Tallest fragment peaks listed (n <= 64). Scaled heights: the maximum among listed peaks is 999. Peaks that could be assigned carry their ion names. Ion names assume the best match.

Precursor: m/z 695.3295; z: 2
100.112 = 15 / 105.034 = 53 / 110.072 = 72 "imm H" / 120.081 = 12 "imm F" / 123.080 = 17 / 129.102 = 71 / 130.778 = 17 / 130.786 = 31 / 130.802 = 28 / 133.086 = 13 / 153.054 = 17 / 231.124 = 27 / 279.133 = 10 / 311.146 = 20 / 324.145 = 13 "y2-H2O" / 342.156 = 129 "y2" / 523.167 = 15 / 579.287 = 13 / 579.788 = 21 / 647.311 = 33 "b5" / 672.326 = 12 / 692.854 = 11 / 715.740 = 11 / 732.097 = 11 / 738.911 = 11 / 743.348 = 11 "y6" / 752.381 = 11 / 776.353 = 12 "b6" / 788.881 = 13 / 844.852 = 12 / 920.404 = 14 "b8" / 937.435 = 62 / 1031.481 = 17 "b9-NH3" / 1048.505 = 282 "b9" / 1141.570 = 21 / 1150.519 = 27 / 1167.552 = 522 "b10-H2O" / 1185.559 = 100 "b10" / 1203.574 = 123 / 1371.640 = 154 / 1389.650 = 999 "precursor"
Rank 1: RVFEDESGKHW (99%)
Mods: none | Chemical formula: C62H88N18O19 | Theoretical neutral mass: 1388.6473 Da | Explained intensity: 72% | Bond coverage: 5 of 10 | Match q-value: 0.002 | Protein match: D-aminoacyl-tRNA deacylase 1 (DTD1, Q8TEA8) | Protein's organism: Homo sapiens | Neutral mass: 1388.644 Da

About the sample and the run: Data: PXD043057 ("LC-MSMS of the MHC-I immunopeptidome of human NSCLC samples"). The sample under study is from Homo sapiens. Recorded for this sample: material: lung tumor tissue; clinical group: non-small cell lung carcinoma; extract: MHC class I immunoprecipitation (W6/32), eluted peptides. The spectra come from peptides that were not subjected to protease digestion. Tandem mass spectra were obtained on orbitrap.